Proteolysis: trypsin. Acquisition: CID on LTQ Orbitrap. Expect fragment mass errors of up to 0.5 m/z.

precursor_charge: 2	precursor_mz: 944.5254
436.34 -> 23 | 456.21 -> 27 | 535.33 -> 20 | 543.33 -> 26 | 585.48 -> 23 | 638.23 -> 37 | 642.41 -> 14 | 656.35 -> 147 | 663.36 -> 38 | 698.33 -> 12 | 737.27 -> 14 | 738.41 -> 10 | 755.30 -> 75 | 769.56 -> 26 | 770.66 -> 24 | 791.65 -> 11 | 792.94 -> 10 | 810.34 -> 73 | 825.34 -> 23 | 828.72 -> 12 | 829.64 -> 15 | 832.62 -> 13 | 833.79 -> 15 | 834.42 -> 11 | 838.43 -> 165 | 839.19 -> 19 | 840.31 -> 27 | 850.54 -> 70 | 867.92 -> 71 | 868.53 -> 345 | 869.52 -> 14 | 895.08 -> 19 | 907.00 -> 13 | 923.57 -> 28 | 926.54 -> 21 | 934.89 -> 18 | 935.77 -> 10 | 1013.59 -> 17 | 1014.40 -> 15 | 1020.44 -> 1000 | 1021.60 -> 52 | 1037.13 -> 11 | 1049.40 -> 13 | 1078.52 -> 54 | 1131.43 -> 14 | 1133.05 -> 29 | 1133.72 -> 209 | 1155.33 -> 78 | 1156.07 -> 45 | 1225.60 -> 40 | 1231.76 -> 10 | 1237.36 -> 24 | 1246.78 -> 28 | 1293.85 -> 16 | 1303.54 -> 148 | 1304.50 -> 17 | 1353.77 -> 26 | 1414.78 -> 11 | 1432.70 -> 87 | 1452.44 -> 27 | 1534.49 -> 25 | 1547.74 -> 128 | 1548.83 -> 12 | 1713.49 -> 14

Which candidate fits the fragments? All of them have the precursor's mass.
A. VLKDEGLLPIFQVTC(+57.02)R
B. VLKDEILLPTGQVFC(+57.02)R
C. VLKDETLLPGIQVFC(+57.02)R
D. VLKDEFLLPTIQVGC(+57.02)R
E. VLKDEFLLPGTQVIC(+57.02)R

A.

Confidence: 99%
Fragment matches:
1020.44 → y8
868.53 → b8
1133.72 → y9
838.43 → y14(2+)
1303.54 → y11
1547.74 → y13
1432.70 → y12
755.30 → b7
810.34 → y6
850.54 → b8-H2O
1078.52 → b10
1021.60 → y8 13C
1225.60 → b11
663.36 → y5
1246.78 → y10
923.57 → y7
456.21 → b4
1353.77 → b12
436.34 → y3
585.48 → b5
1304.50 → y11 13C
869.52 → b8 13C
1548.83 → y13 13C